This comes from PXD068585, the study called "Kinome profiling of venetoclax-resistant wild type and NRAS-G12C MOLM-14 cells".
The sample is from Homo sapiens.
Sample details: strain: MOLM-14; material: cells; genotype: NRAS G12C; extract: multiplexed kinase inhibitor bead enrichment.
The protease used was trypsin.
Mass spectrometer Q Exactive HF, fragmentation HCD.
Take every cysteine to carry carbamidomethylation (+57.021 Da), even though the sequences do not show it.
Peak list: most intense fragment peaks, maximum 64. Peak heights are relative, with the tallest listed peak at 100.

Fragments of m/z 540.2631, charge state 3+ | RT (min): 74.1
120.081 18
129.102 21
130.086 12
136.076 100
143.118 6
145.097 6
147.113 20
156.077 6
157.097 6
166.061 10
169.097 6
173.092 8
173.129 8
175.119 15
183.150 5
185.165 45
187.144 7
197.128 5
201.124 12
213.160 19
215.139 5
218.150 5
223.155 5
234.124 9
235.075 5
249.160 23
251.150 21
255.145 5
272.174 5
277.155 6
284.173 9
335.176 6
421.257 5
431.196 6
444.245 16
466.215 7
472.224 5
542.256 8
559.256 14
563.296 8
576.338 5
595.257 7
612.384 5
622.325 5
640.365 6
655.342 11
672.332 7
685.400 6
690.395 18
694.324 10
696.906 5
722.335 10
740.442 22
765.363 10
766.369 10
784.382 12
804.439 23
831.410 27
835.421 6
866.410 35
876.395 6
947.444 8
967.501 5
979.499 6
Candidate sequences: {"SPM(ox)VQIYELEEHK": 0.99}
Precursor mass error: -2.1 ppm; Bond coverage: 9 of 12; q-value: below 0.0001; Source protein: 5'-AMP-activated protein kinase subunit gamma-2 (PRKAG2, Q9UGJ0); Location: 333-345; Taxon: Homo sapiens
Annotated peaks:
m/z 129.102: y1-H2O
m/z 130.086: y1-NH3
m/z 136.076: Y immonium
m/z 147.113: y1
m/z 157.097: a2
m/z 284.173: y2
m/z 431.196: b4
m/z 472.224: int(PM(ox)VQ)
m/z 542.256: y4
m/z 559.256: b5
m/z 655.342: y5
m/z 672.332: b6
m/z 766.369: y12++
m/z 784.382: y6
m/z 947.444: y7
Probably co-isolated: VLTAVEMGMK, charge 2, m/z 539.79; its peaks: b2 213.160, y3 335.176, y4 466.215, y5 595.257, y6 694.324, y7 765.363, y8 866.410, y9 979.499